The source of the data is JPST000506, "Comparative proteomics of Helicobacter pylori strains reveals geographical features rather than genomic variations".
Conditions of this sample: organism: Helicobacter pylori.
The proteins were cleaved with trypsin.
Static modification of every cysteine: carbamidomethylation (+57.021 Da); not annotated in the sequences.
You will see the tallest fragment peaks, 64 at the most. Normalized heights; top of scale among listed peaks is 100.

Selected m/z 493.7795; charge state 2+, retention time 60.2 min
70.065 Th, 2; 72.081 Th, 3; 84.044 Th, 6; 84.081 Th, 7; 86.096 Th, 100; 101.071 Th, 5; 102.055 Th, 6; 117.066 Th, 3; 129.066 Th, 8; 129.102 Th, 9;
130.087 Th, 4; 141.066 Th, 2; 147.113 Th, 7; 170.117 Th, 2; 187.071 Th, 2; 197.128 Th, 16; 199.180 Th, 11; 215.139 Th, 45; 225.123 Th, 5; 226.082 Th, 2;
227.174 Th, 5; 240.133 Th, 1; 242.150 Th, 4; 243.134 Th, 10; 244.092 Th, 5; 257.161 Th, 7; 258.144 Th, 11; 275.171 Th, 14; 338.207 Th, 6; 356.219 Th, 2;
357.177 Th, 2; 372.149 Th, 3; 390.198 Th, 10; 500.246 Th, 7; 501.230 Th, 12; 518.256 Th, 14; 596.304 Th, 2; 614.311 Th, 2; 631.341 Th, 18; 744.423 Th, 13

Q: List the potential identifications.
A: EILLQDQK, probability 0.99

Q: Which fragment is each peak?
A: y1 at 147.113, y2 at 275.171, y3 at 390.198, y4 at 518.256, y5 at 631.341, y6 at 744.423, b2 at 243.134, b3 at 356.219, y1-H2O at 129.102, y1-NH3 at 130.087, y2-H2O at 257.161, y2-NH3 at 258.144, y4-H2O at 500.246, y4-NH3 at 501.230, y5-NH3 at 614.311, b2-H2O at 225.123, b3-H2O at 338.207, a1 at 102.055, a2 at 215.139, internal-IL-CO at 199.180, internal-IL at 227.174, internal-LQ at 242.150, internal-QD at 244.092, internal-LQD at 357.177, internal-QDQ at 372.149, E-H2O immonium at 84.044, K-NH3 immonium at 84.081, L/I immonium at 86.096, Q immonium at 101.071

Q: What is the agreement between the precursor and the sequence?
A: m/z (calc) = 493.7795; error = 0.0 ppm.

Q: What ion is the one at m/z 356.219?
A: m/z 356.219: b3, the first 3 residues (EIL), charge 1+.